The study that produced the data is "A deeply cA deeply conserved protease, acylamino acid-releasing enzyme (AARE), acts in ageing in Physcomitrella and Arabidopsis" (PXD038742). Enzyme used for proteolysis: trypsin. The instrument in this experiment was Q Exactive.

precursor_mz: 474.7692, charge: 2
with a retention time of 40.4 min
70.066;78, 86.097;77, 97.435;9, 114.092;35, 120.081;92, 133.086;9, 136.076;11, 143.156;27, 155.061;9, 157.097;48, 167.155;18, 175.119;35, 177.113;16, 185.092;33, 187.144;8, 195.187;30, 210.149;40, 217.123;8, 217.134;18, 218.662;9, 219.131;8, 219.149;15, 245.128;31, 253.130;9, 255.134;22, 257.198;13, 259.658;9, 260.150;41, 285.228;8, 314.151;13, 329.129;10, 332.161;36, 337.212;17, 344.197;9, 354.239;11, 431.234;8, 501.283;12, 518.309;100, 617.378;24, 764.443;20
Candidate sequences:
1) SPFVPFVR: 0.95
Monoisotopic mass: 947.5229 Da
Matched intensity: 54%
Bonds covered: 4 of 7
From protein: RRM domain-containing protein (LOC112283231, A0A2K1KE31)
Protein positions: 208-215
Neutral mass: 947.524 Da
Specificity: one end was not made by the enzyme
Fragment matches:
ion	m/z
y1	175.119
y4	518.309
y4++	259.658
y5	617.378
y6	764.443
b2	185.092
b3	332.161
y4-NH3	501.283
b3-H2O	314.151
a2	157.097
PF-CO internal	217.134
PF internal	245.128
PFV internal	344.197
immonium P	70.066
immonium F	120.081